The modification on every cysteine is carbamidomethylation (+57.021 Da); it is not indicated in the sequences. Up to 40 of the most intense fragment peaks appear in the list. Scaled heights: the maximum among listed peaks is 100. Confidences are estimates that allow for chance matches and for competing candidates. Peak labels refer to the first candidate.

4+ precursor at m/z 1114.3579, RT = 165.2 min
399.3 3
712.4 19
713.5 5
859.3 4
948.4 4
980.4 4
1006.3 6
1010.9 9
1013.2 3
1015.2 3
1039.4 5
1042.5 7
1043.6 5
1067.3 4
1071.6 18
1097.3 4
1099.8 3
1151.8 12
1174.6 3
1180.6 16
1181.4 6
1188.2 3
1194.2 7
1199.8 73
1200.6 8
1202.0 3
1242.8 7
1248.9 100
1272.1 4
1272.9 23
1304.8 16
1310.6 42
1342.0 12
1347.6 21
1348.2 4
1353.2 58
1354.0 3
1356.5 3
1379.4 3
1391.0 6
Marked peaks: 1248.9 (y21²⁺); 1013.2 (y26³⁺); 1151.8 (y30³⁺); 1180.6 (y31³⁺); 1199.8 (y32³⁺); 1353.2 (y36³⁺); 399.3 (b3); 712.4 (b6); 859.3 (b7); 713.5 (b6+i)
Candidate: [Carbamyl]-ELIQNAFGSLSQSVLNTIFLLIDRHRAAIVPELTDEFIK
Conf.: very low, 35%
Could also be: none
Observed mass: 4453.402 Da

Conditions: The sample analysed here came from Bacillus subtilis subsp. subtilis str. 168. Recorded for this sample: strain: 168 trp+; material: cells; extract: Lys-C digest; method: LTQ Orbitrap Elite, CID. Fragmentation = CID. The fragment scans are low resolution (about ±0.5 m/z).